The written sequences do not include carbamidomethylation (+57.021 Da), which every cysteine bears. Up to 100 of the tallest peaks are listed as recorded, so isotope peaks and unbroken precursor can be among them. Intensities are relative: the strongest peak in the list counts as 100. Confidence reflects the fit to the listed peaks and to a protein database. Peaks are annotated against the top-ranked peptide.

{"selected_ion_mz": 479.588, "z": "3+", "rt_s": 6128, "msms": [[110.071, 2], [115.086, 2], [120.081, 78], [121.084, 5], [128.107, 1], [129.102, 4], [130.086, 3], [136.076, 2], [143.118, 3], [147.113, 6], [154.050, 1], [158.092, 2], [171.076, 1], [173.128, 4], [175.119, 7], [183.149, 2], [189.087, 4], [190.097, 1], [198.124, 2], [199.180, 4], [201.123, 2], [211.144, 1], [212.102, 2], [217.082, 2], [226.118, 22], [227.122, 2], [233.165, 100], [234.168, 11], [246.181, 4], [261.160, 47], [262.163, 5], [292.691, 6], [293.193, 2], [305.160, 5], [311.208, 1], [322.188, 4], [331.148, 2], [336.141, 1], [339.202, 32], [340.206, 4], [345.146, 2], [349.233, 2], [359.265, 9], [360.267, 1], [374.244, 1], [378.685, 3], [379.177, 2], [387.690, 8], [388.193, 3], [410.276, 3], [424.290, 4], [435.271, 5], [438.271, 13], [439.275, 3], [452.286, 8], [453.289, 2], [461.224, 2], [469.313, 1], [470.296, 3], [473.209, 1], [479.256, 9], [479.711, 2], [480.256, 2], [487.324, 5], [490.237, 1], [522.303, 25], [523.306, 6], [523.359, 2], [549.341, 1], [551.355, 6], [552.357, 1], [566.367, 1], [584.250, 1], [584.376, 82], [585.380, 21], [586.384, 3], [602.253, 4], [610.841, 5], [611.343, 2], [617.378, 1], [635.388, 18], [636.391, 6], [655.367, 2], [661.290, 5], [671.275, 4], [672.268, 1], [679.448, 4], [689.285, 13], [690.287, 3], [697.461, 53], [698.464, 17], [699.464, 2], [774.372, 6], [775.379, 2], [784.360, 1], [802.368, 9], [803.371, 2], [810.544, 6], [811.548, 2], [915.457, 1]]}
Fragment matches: imm F at 120.081; imm F iso1 at 121.084; y1-NH3 at 158.092; y1 at 175.119; a2 at 189.087; b2 at 217.082; y2-NH3 at 305.160; y2 at 322.188; b6-H2O++ at 336.141; b6++ at 345.146; y3 at 435.271; internal DRNS at 473.209; y4 at 522.303; y4 iso1 at 523.306; b5 at 602.253; y10++ at 610.841; y10++ iso1 at 611.343; y5-H2O at 617.378; y5 at 635.388; y5 iso1 at 636.391; a6 at 661.290; b6-H2O at 671.275; b6 at 689.285; b6 iso1 at 690.287; a7 at 774.372; a7 iso1 at 775.379; b7-H2O at 784.360; b7 at 802.368; b7 iso1 at 803.371; b8 at 915.457
Best match: SEDRNSLLSLFR (99%)
Molecular formula: C61H101N19O21
Calculated monoisotopic mass: 1435.7419 Da
Share of listed intensity explained: 28%
Bonds covered: 8 of 11
From protein: SLC3A2 protein (SLC3A2, Q08DL0)
Residues: 455-466
Protein's organism: Bos taurus
Measured neutral mass: 1435.742 Da
Peptide ends: one end was not made by the enzyme
Residues the ladder does not order: S1-E2, D3-N5

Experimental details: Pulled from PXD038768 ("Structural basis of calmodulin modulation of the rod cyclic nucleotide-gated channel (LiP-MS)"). In terms of species, the sample is from Bos taurus. The sample: material: rod outer segment membranes. Cleavage enzyme: trypsin. Mass spectrometer Orbitrap Exploris 480, fragmentation HCD.